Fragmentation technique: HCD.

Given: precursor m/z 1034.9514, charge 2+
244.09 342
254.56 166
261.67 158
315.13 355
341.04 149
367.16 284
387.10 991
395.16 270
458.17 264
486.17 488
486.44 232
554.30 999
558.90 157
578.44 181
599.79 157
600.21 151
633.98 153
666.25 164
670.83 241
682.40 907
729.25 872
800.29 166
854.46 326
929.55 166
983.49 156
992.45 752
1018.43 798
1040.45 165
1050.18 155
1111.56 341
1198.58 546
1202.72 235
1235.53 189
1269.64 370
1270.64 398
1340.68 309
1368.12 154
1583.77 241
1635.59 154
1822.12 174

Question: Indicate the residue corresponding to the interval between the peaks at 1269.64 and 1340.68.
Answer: The match is alanine (A): gap 71.04, residue mass 71.04.

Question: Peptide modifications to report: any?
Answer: Yes, the peptide has cyclisation to pyroglutamate on the N-terminus and carbamidomethylation on C3.

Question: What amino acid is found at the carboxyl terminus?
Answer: It is arginine (R).

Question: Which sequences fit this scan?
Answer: (pyro)-QDC(cam)VNEAASQEGDKPQGPR
Confidence: firm

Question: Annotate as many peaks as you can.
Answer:
mz,ion
554.30,y5
682.40,y6
854.46,y8
983.49,y9
1111.56,y10
1198.58,y11
599.79,y11 2+
1269.64,y12
1340.68,y13
670.83,y13 2+
1583.77,y15
387.10,b3
486.17,b4
600.21,b5
729.25,b6
800.29,b7
458.17,a4
244.09,int. NE
315.13,int. NEA
1270.64,y12 isotope

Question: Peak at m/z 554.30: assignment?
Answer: At m/z 554.30: y5, corresponding to the last 5 residues (PQGPR), charge 1+.